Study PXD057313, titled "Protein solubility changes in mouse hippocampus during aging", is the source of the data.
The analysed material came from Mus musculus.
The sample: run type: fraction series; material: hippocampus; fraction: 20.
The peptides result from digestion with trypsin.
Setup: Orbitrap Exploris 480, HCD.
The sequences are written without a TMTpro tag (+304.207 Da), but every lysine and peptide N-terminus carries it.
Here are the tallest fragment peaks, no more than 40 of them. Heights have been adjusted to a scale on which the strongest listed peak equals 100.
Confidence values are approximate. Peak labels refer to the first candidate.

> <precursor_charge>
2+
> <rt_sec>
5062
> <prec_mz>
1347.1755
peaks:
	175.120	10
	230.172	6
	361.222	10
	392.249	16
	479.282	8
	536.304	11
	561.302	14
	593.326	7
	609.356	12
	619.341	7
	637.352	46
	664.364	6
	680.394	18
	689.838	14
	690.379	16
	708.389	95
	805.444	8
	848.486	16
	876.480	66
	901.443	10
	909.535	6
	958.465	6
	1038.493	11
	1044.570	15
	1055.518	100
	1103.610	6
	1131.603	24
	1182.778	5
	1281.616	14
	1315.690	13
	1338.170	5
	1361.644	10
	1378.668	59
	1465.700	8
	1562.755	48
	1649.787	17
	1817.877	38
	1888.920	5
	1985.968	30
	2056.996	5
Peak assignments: y1 = 175.120, y3 = 361.222, y5 = 561.302, y9 = 901.443, y10 = 958.465, y11 = 1055.518, y13 = 1281.616, y14 = 1378.668, y14^2 = 689.838, y15 = 1465.700, y16 = 1562.755, y17 = 1649.787, y19 = 1817.877, y20 = 1888.920, y21 = 1985.968, y22 = 2056.996, b1 = 392.249, b2 = 479.282, b3 = 536.304, b4 = 637.352, b5 = 708.389, b6 = 805.444, b7 = 876.480, b9 = 1044.570, b10 = 1131.603, b12 = 1315.690, y11-NH3 = 1038.493, y14-NH3 = 1361.644, b4-H2O = 619.341, b5-H2O = 690.379, a4 = 609.356, a5 = 680.394, a7 = 848.486, a10 = 1103.610, p-H2O^2 = 1338.170
Sequences that fit: {"SSGTAPAPASPSPPEPGPGGEAESVR": "99%"}
Modified residues: only the fixed ones | Chemical formula: C108[13C]7H182N30[15N]2O42 | Calculated monoisotopic mass: 2692.3265 Da | Precursor error: +3.7 ppm | Bonds covered: 18 of 25 | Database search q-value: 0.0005 | Protein match: Spastin (Spast, Q9QYY8) | Residues: 90-115 | Measured neutral mass: 2692.336 Da | Order taken from the database: P8-A9, P14-E15, P18-E21, A22-E23, S24-V25